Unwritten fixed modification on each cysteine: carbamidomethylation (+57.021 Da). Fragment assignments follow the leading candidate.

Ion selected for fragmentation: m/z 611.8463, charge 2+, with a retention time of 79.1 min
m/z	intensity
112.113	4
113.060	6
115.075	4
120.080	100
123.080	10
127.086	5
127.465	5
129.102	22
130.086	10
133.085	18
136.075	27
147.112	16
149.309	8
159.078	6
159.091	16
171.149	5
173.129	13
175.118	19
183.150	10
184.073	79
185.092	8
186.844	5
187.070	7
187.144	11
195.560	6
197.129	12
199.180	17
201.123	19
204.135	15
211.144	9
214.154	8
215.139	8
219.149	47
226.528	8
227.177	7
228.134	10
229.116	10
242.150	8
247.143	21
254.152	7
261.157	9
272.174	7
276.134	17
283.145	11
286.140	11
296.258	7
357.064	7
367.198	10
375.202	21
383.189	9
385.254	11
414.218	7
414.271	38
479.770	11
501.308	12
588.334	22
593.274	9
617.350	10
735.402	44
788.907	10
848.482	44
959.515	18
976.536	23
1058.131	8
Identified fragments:
immonium F	120.080
y1-H2O	129.102
y1-NH3	130.086
y1	147.112
internal PL-CO	183.150
internal SP	185.092
y2	204.135
internal PL	211.144
a2	219.149
y5-H2O(2+)	242.150
b2	247.143
internal LF	261.157
internal FQ	276.134
b3	375.202
y4	414.271
y9-H2O(2+)	479.770
y5	501.308
y6	588.334
b5-H2O	617.350
y7	735.402
y8	848.482
y9-NH3	959.515
y9	976.536
Sequence: VFQLFSSPLGK (near certain, 99%)
Modified residues: none
Molecular formula: C59H91N13O15
Mass error: +1.9 ppm
Explained intensity: 53%
Bonds covered: 8 of 10
From protein: Serotransferrin (LOC113916747, A0A6J2CBT6)
Taxon: Zalophus californianus
Neutral mass: 1221.678 Da
Residues whose order the peaks leave open: V1-F2, P8-L9

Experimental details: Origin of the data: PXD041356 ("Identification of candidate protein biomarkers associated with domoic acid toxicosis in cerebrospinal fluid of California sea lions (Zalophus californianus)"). Species of origin: Zalophus californianus. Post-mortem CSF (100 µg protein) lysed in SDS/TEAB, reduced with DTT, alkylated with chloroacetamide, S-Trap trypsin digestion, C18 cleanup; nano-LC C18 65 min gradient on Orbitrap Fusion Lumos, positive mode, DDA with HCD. The sample: material: cerebrospinal fluid; setting: stranded animals in rehabilitation, collected post-mortem. Protease: trypsin. The data come from Orbitrap Fusion Lumos.